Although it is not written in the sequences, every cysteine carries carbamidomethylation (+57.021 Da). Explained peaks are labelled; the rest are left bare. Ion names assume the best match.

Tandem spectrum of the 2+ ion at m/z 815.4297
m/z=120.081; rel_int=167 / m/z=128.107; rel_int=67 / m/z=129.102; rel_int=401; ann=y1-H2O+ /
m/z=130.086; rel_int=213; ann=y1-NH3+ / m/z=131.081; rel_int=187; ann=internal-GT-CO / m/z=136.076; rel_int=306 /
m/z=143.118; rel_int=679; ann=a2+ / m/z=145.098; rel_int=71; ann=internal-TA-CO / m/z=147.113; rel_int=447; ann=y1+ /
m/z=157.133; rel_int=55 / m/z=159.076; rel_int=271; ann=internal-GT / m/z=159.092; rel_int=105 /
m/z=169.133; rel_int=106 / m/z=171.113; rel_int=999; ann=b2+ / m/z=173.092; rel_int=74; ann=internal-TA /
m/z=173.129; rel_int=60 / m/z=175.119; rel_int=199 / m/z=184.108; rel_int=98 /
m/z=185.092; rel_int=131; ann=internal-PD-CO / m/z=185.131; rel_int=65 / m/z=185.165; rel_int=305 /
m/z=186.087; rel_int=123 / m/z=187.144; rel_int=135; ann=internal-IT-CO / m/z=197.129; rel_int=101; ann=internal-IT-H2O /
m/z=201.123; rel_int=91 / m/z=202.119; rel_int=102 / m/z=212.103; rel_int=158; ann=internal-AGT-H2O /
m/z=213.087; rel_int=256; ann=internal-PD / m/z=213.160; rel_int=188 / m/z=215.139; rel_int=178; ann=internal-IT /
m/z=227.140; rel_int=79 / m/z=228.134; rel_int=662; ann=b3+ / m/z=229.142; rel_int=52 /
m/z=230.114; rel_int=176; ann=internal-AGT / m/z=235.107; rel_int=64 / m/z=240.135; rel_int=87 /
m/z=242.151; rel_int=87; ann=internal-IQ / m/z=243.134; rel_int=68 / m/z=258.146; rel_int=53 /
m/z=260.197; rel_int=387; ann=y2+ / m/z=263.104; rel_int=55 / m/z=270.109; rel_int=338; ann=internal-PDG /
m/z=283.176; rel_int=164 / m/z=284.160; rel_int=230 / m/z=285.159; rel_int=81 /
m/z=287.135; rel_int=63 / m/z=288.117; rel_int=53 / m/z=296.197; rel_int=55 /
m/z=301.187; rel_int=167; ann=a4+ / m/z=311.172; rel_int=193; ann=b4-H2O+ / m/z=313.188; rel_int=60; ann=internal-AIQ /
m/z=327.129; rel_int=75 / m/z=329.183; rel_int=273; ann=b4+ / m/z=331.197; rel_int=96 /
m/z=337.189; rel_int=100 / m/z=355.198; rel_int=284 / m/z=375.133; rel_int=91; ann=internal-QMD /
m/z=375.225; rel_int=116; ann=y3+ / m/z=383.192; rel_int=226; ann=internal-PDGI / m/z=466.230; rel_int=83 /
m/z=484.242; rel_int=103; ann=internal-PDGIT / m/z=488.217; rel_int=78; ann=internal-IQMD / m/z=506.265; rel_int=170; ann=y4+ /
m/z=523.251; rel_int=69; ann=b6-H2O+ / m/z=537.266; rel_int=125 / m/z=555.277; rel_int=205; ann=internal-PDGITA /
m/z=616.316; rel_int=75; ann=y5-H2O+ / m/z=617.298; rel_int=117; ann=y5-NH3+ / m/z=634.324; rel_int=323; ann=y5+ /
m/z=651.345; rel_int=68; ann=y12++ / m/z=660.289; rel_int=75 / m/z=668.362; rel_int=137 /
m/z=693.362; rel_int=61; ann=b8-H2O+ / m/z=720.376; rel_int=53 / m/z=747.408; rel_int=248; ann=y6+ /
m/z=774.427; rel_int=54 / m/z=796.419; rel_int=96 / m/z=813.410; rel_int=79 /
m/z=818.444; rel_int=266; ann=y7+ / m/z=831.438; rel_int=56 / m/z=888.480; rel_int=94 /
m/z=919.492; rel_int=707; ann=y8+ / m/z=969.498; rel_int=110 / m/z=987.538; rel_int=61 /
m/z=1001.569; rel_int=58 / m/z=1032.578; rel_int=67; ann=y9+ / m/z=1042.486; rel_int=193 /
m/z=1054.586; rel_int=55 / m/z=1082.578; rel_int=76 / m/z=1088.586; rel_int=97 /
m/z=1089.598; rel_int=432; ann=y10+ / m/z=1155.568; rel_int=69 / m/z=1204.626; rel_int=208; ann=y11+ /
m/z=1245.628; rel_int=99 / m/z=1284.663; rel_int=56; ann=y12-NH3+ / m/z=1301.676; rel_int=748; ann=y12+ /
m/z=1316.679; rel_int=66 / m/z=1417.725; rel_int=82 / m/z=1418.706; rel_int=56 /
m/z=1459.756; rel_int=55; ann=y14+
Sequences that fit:
1) VAGTPDGITAIQMDIK, 0.99
Modified residues: none
Calculated mass: 1628.8444 Da
Precursor error: +0.3 ppm
Bonds covered: 14 of 15
Residues whose order the peaks leave open: V1-A2

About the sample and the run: The proteins underwent trypsin digestion. Measured on Q Exactive HF (HCD).